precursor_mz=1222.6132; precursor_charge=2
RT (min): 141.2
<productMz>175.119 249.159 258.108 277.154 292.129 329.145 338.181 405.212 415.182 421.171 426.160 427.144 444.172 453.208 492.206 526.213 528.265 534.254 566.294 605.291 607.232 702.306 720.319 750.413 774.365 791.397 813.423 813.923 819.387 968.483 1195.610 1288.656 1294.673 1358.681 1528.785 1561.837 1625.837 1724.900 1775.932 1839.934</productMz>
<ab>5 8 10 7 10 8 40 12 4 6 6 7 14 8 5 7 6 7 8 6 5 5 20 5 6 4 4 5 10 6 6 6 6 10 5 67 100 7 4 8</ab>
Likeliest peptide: LYQEADVPGLYNLAM(+15.99)AIIDYR
Assignment confidence: 99%
Chemical formula: C111H170N26O34S
Calculated monoisotopic mass: 2443.2093 Da
Precursor error: +1.0 ppm
Share of listed intensity explained: 91%
Bonds covered: 15 of 20
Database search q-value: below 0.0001
Neutral mass: 2443.212 Da
Stretches of unproven order: L1-Y2, G9-L10, N12-L13, A14-M15, A16-I17
Fragment ions: y1 = 175.119, a2 = 249.159, internal QE = 258.108, b2 = 277.154, internal YQ = 292.129, internal QEA = 329.145, y2 = 338.181, b3 = 405.212, internal EADV = 415.182, internal YQE = 421.171, internal QEAD = 444.172, y3 = 453.208, internal YQEA = 492.206, b4 = 534.254, y4 = 566.294, b5 = 605.291, b6-H2O = 702.306, b6 = 720.319, y6 = 750.413, a7 = 791.397, y14^2+ = 813.423, y14^2+ isotope = 813.923, b7 = 819.387, y8 = 968.483, y10 = 1195.610, y11-CH4SO = 1294.673, y11 = 1358.681, y13 = 1528.785, y14-CH4SO = 1561.837, y14 = 1625.837, y15 = 1724.900, y16-CH4SO = 1775.932, y16 = 1839.934

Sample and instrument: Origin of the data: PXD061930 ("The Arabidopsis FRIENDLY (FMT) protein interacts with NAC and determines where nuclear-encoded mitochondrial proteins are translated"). Species sampled: Arabidopsis thaliana. Recorded for this sample: material: seedlings; time: 8 days growth, 6 h biotin labelling; medium: liquid medium; extract: streptavidin-purified biotinylated proteins, on-bead trypsin digest. For digestion, trypsin was used. Instrument | Q Exactive Plus.